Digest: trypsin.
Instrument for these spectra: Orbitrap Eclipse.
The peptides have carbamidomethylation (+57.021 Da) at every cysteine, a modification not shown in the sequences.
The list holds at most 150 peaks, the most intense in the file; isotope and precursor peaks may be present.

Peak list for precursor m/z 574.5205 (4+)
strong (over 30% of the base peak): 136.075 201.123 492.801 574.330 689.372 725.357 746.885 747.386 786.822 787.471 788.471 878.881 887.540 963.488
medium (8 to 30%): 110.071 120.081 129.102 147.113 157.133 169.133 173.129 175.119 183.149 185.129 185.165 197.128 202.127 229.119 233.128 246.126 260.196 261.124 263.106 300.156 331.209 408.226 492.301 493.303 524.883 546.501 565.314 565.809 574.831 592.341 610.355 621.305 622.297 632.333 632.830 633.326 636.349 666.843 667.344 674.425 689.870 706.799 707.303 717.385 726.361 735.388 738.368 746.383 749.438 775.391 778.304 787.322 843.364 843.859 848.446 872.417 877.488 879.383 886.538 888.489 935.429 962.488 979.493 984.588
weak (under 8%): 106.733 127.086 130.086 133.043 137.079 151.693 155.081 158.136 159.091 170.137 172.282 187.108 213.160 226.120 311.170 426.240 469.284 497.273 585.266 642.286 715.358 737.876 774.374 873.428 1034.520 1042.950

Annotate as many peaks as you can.
  110.071 immonium H
  120.081 immonium F
  133.043 immonium C(cam)
  175.119 y1
  183.149 a2
  226.120 y4-NH3^2+
  331.209 y3
  408.226 b5-H2O
  426.240 b5
  497.273 int. PGASIA
  524.883 y12^3+
  585.266 y9^2+
  592.341 b7-H2O
  610.355 b7
  642.286 y10^2+
  706.799 y11^2+
  707.303 y11^2+ isotope
  725.357 y6
  726.361 y6 isotope
  778.304 y12-NH3^2+
  786.822 y12^2+
  787.322 y12^2+ isotope
  843.364 y13^2+
  843.859 y13^2+ isotope
  872.417 y7
  873.428 y7 isotope
  878.881 y14^2+
  879.383 y14^2+ isotope
  935.429 y15^2+
  1042.950 y18^2+

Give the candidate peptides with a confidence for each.
LPGASIALCENCHFPCHGVR
Estimated confidence: 0.99

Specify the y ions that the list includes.
y1, y3, y6, y7, y9, y10, y11, y12, y13, y14, y15 and y18.

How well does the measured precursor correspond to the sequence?
The m/z calculates to 574.5200, so the error is +1.0 ppm.

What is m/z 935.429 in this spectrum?
At m/z 935.429: y15^2+, corresponding to the last 15 residues (IALCENCHFPCHGVR), charge 2+.